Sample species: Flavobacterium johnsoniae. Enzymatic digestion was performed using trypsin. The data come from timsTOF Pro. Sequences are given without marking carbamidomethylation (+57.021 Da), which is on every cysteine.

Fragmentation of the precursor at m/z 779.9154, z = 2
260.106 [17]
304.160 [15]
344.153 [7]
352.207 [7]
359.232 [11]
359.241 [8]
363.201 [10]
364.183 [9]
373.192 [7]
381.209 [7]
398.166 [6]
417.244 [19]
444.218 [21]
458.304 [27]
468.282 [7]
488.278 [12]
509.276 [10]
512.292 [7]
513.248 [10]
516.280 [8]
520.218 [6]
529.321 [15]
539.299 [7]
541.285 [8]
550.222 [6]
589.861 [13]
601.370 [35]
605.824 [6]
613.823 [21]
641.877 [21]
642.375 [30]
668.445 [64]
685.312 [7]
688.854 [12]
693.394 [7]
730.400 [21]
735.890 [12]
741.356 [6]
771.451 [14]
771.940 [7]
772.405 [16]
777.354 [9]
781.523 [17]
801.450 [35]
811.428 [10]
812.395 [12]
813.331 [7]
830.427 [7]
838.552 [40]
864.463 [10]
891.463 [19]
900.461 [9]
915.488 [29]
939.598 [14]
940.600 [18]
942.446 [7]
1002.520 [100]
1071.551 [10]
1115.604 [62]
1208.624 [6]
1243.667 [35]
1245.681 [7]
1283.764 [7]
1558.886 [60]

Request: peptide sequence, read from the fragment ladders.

Neutral precursor mass: 1557.816 Da, from m/z 779.9154 at charge 2+.

y ladder from the C-terminus, baseline water + proton = 19.018:
y2 304.160: +285.142 = a gap that may be E + R, or V + W (this step gives no order)
y3 417.244: +113.084 = L/I
y4 488.278: +71.034 = A
y5 601.370: +113.092 = L/I
y6 730.400: +129.030 = E
y7 801.450: +71.050 = A
y8 915.488: +114.038 = N
y9 1002.520: +87.032 = S
y10 1115.604: +113.084 = L/I
y11 1243.667: +128.063 = Q
Mass difference, last y ion to MH+: 315.16 = an unread stretch

Together the steps give [315.16 Da]QLSNAELAL[285.142 Da], with each open stretch written as its mass. Mass does not tell L from I, so L stands for either.

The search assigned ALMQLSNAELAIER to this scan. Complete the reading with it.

ALM accounts for the 315.16 gap (calc. 315.162).
ER accounts for the 285.142 gap (calc. 285.144).
Whole peptide: calculated 1557.818 Da, measured 1557.816.

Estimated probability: 99%
Identified fragments: y9+ 1002.52, y10+ 1115.60, y11+ 1243.67, y7+ 801.45, y5+ 601.37, y8+ 915.49, y6+ 730.40, y11-NH3++ 613.82, y3+ 417.24, int MQ 260.11, y2+ 304.16, b8-NH3+ 812.40, y4+ 488.28, y13-NH3++ 735.89, b10+ 1071.55, b8-H2O+ 811.43, b5-H2O+ 539.30, int LMQ 373.19, b7-NH3+ 741.36
Probably co-isolated: YISQQTGLPLVIAR, 2+, precursor 779.95. Ions: y3+ 359.24, y6+ 668.45, y7+ 781.52, y8+ 838.55, y9+ 939.60